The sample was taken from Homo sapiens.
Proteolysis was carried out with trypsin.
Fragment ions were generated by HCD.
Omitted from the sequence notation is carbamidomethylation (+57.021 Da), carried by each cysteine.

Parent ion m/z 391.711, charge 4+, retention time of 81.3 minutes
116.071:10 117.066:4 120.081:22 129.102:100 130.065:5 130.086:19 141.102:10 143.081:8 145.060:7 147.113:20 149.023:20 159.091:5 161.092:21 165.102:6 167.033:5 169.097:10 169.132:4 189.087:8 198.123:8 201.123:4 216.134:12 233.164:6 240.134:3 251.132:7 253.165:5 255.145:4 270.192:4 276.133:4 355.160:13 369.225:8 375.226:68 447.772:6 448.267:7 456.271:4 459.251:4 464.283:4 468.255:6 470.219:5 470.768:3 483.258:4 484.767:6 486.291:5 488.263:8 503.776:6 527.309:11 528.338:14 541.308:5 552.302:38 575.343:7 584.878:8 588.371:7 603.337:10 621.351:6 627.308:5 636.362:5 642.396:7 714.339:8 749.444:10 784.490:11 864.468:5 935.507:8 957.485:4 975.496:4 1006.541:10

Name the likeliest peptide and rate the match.
TSGSKPAADIRWFK
Chance of being right: 99%

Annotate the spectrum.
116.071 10 ?
117.066 4 ?
120.081 22 imm. F
129.102 100 y1-H2O
130.065 5 ?
130.086 19 y1-NH3
141.102 10 ?
143.081 8 ?
145.060 7 ?
147.113 20 y1
149.023 20 ?
159.091 5 imm. W
161.092 21 a2
165.102 6 ?
167.033 5 ?
169.097 10 ?
169.132 4 ?
189.087 8 b2
198.123 8 ?
201.123 4 ?
216.134 12 ?
233.164 6 ?
240.134 3 int(PAA)
251.132 7 ?
253.165 5 ?
255.145 4 ?
270.192 4 ?
276.133 4 ?
355.160 13 int(PAAD)
369.225 8 ?
375.226 68 y5^2+
447.772 6 ?
448.267 7 ?
456.271 4 int(IRW)
459.251 4 y12^3+
464.283 4 ?
468.255 6 y7^2+
470.219 5 ?
470.768 3 ?
483.258 4 ?
484.767 6 ?
486.291 5 ?
488.263 8 y13^3+
503.776 6 y8^2+
527.309 11 ?
528.338 14 ?
541.308 5 ?
552.302 38 y9^2+
575.343 7 ?
584.878 8 ?
588.371 7 ?
603.337 10 int(IRWF)
621.351 6 ?
627.308 5 ?
636.362 5 y4
642.396 7 ?
714.339 8 ?
749.444 10 y5
784.490 11 ?
864.468 5 y6
935.507 8 y7
957.485 4 ?
975.496 4 ?
1006.541 10 y8

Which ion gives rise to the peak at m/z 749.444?
For m/z 749.444, the assignment is y5: the last 5 residues (IRWFK), charge 1+.

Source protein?
Cell adhesion molecule 2 (CADM2, Q8N3J6), residues 148 to 161.

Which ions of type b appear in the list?
b2.

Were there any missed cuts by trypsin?
Missed cleavages: 1; C-terminal to R11.